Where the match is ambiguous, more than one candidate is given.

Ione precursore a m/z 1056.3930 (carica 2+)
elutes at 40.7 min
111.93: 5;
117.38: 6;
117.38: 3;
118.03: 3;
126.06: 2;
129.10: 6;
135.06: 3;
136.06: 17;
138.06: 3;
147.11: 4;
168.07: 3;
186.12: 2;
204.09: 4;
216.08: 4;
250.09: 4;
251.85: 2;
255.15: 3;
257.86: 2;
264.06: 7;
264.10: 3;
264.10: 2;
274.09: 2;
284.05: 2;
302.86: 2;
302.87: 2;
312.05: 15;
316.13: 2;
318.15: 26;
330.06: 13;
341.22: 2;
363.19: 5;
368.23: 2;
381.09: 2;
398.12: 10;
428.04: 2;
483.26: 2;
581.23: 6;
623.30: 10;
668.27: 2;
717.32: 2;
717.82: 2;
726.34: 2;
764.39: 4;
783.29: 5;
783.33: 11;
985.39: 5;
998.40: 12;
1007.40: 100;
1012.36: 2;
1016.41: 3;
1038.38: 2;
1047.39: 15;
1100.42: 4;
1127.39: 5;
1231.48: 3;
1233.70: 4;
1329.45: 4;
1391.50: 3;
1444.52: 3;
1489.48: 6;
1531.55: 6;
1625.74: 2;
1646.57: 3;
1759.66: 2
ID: KGS[+79.9663]LDSDNDDSDC[+57.0215]PYSEK
Conf.: 99%
Monoisotopic mass: 2110.7674 Da
Precursor mass error: +1.9 ppm
Intensity explained: 54%
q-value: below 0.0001
Taxon: Homo sapiens
Precursor neutral mass: 2110.771 Da
Annotated peaks:
129.10	y1-H2O
147.11	y1
186.12	b2
255.15	b3-H3PO4
363.19	y3
368.23	b4-H3PO4
483.26	b5-H3PO4
581.23	b5
623.30	y5
668.27	b6
783.29	b7
783.33	y6
985.39	y8
1007.40	precursor-H3PO4++
1012.36	b9
1047.39	precursor-H2O++
1100.42	y9
1127.39	b10
1231.48	b12-H3PO4
1329.45	b12
1391.50	b13-H3PO4
1444.52	y12
1489.48	b13
1531.55	y13
1646.57	y14
1759.66	y15

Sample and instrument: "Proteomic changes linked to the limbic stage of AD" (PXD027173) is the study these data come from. The sample analysed here came from Homo sapiens. Sample details: material: brain tissue, entorhinal cortex; clinical group: Alzheimer's disease (Braak stage III-IV); extract: Fe(III)-IMAC phosphopeptide enrichment. Cleavage enzyme: trypsin. These are HCD spectra acquired on Q Exactive HF.